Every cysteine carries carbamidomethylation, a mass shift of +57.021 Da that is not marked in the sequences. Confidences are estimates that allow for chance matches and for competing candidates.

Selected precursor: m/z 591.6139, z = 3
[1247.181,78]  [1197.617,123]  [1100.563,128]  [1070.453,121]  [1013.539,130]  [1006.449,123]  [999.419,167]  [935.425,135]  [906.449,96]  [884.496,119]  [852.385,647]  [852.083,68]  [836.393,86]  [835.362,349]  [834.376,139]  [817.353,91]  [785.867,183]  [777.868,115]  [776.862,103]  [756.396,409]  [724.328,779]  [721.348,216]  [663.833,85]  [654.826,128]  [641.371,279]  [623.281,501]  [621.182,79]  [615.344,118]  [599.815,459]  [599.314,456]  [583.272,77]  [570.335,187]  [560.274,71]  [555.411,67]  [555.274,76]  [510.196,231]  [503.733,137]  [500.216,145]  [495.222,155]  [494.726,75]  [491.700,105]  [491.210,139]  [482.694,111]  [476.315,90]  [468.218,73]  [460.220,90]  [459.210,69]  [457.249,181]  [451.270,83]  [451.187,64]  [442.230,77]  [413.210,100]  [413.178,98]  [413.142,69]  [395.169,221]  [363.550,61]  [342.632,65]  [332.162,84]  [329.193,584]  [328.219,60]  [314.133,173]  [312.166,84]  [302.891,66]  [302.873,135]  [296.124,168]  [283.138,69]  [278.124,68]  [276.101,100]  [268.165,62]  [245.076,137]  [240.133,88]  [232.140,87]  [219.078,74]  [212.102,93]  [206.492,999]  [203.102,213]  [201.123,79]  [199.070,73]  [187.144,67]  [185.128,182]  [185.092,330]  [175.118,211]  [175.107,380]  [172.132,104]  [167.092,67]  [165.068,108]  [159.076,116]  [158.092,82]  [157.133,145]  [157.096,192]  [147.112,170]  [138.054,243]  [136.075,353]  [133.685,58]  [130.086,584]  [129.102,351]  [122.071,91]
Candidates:
1) TTEDEPSEKDALQPGR 99%
PTMs: none; Monoisotopic mass: 1771.8224 Da; Bond coverage: 15 of 15; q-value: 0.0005; Protein's organism: Mus musculus; Observed mass: 1771.820 Da; Residues the ladder does not order: none
Annotation: y1 175.118; y2 232.140; y3 329.193; y4 457.249; y5 570.335; y6 641.371; y7 756.396; y8 884.496; y9 1013.539; y10 1100.563; y11 1197.617; y11^2 599.314; y12^2 663.833; y13^2 721.348; y14^2 785.867; y15^2 836.393; b2 203.102; y1-NH3 158.092; y3-NH3 312.166; y12-H2O^2 654.826; y14-H2O^2 776.862; b2-H2O 185.092; b3-H2O 314.133; b9-H2O 999.419; b9-H2O^2 500.216; a2 175.107; internal-QPG 283.138; internal-PSEK 442.230; y11^2 iso1 599.815

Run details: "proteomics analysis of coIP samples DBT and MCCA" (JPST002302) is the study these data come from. The biological material was derived from Mus musculus. Co-immunoprecipitation proteomics from mouse hearts to examine interaction partners of BCKDH complex component DBT and of MCCA in wild type versus mitolnc-deficient mice. Specific antibody pull-downs are compared with IgG control pull-downs, with three biological replicates per group, each analysed as several runs. Protease for the digest: trypsin. The peptide ions were fragmented by HCD; the mass spectrometer was Q Exactive.